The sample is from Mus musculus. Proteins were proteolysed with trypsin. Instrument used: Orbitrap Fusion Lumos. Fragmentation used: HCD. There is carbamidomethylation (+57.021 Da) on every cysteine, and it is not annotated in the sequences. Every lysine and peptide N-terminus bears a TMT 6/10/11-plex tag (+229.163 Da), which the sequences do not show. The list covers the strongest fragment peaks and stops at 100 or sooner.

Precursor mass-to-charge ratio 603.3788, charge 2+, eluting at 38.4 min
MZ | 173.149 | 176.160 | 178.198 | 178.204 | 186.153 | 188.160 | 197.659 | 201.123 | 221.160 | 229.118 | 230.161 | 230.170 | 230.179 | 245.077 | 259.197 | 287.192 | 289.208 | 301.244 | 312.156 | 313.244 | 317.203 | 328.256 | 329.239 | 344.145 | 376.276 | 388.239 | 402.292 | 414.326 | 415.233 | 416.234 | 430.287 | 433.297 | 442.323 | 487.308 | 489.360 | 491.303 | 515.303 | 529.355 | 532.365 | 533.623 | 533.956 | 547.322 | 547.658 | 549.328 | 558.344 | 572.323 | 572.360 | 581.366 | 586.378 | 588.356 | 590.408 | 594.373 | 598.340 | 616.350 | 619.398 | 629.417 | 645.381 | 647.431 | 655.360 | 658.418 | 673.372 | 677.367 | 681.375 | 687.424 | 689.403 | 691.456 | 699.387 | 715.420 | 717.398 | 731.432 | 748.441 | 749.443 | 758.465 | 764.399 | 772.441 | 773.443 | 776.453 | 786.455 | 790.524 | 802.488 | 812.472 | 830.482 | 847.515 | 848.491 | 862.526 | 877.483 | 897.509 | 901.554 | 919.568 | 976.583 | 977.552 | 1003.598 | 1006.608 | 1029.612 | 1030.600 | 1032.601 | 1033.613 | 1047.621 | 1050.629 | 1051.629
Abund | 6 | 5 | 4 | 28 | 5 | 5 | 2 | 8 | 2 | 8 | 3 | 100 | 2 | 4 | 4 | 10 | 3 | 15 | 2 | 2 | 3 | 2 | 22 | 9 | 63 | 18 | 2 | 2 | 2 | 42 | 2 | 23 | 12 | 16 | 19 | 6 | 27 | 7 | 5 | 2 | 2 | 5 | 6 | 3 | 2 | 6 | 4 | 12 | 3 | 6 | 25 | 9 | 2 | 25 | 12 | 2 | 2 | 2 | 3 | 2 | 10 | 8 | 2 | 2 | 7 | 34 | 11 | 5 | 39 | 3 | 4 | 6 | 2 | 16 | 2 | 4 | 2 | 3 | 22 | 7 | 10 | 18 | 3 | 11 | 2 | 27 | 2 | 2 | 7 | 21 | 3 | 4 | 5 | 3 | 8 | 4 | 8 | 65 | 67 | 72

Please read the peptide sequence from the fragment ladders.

Since the precursor at m/z 603.3788 has charge 2+, its neutral mass is 1204.743 Da.

y series, reading in from the C-terminus, initial value water plus a proton (19.018):
y1 376.276: +357.258 = K(+229.16)
y2 489.360: +113.084 = L/I
y3 590.408: +101.048 = T
y4 691.456: +101.048 = T
y5 790.524: +99.068 = V
y6 919.568: +129.044 = E
From: last y ion; to: whole peptide (MH+); difference: 286.18 = G with the terminal +229.16

b ladder (N-terminus first), start = proton (1.007):
b1 287.192: +286.185 = G with the terminal +229.16
b2 416.234: +129.042 = E
b3 515.303: +99.069 = V
b4 616.350: +101.047 = T
b5 717.398: +101.048 = T
b6 830.482: +113.084 = L/I
Going from the last b ion to the whole peptide (MH+ minus water): 357.26 = K(+229.16)

Match: GEVTTLK, calculated mass 1204.743 Da. The steps do not tell L from I, so the letters chosen there are not shown by the ladders.

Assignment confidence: 0.99
Assigned peaks: 230.170 (whole tag), 259.197 (a1), 287.192 (b1), 376.276 (y1), 388.239 (a2), 416.234 (b2), 487.308 (a3), 489.360 (y2), 515.303 (b3), 588.356 (a4), 590.408 (y3), 594.373 (precursor-H2O^2), 598.340 (b4-H2O), 616.350 (b4), 689.403 (a5), 691.456 (y4), 699.387 (b5-H2O), 717.398 (b5), 790.524 (y5), 802.488 (a6), 812.472 (b6-H2O), 830.482 (b6), 901.554 (y6-H2O), 919.568 (y6)
Another precursor seems to contribute: VLSGEDK/2 at m/z 603.36, with 442.323 (b2), 491.303 (y2), 529.355 (b3), 586.378 (b4), 677.367 (y4), 715.420 (b5), 764.399 (y5), 877.483 (y6)